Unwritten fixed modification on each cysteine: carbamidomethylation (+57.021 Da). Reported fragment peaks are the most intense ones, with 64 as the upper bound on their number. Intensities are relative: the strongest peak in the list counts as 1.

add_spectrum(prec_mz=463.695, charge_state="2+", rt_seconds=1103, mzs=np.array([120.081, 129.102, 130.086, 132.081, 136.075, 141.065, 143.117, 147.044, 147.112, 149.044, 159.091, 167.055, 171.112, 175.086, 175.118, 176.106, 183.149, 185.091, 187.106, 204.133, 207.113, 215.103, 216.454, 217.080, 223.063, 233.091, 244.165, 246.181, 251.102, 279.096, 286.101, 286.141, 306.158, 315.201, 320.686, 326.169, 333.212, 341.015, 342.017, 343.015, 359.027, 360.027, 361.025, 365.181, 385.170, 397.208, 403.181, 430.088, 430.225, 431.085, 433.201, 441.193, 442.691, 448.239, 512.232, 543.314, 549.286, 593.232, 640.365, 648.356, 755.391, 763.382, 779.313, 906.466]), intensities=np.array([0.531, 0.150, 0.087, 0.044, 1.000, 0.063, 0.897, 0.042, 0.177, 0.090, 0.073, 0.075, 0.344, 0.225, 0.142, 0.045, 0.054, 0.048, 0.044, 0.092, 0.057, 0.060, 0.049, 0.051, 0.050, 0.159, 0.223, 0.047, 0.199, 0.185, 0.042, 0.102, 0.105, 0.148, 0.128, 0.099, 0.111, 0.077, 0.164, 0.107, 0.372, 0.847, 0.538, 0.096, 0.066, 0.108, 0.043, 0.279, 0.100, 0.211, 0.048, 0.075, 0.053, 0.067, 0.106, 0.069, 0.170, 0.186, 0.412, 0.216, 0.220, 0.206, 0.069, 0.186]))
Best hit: FWCNDGK 90%
Modifications: only the fixed ones; Calculated mass: 925.3752 Da; Bond coverage: 5 of 6; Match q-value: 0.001; Protein's organism: Mus musculus; Measured neutral mass: 925.375 Da; Order taken from the database: N4-D5
Interpreted peaks: 120.081 [Imm-F], 129.102 [y1-H2O], 130.086 [y1-NH3], 147.112 [y1], 159.091 [Imm-W], 187.106 [y2-NH3], 204.133 [y2], 306.158 [a2], 433.201 [y4], 593.232 [y5], 779.313 [y6]

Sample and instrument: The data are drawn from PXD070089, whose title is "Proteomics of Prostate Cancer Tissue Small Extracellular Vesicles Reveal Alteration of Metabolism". This one is from Mus musculus. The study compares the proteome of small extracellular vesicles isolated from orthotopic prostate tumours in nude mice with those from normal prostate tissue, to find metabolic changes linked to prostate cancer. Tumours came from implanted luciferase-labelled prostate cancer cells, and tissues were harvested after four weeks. Sample details: material: prostate tissue small extracellular vesicles; extract: ultracentrifugation with iodixanol density cushion. Enzyme used for proteolysis: trypsin. How were the spectra acquired? On Q Exactive HF, using HCD.